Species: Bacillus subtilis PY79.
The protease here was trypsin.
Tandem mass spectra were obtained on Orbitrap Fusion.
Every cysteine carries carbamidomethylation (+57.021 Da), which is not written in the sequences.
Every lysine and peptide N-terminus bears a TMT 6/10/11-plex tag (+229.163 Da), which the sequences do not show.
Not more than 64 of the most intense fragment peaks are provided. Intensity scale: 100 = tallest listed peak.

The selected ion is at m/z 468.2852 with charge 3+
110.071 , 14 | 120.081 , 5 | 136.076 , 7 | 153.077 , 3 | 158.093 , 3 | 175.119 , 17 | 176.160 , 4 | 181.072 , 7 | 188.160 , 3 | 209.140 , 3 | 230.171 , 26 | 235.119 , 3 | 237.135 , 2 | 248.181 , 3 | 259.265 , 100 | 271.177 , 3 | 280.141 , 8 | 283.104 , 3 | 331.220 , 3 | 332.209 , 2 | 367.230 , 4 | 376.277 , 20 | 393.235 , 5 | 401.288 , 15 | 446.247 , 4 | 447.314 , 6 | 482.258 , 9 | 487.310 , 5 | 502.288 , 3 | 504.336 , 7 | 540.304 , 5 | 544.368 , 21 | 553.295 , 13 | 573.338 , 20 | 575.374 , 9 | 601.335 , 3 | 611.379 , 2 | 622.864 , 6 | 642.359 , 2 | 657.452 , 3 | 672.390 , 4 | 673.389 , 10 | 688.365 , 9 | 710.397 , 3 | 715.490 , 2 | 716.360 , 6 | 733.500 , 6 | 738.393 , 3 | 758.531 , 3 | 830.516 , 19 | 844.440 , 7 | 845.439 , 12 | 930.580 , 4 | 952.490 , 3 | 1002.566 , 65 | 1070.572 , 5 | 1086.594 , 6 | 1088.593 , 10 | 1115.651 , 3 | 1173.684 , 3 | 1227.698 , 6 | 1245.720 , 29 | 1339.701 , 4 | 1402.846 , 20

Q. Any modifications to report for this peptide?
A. Nope.

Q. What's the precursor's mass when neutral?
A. 1401.834 Da, calculated as (m/z − 1.00728) × 3.

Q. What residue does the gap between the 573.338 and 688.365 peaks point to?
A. Gap of 115.027 observed, consistent with residue mass 115.027 for aspartate (D).

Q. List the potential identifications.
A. GAKDGDIIR (99%)

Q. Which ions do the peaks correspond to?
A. y1 (175.119), y3 (401.288), y5 (573.338), y6 (688.365), b3 (715.490), b4 (830.516), b6 (1002.566), b7 (1115.651), y1-NH3 (158.093), y2-NH3 (271.177), prec (1402.846), cleaved tag (230.171)

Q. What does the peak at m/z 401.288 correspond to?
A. It is y3 at m/z 401.288: the last 3 residues (IIR), charge 1+.

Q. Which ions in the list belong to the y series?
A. y1, y3, y5 and y6.

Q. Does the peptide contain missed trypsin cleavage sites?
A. Missed after K3; count 1.

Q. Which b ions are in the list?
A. b3, b4, b6 and b7.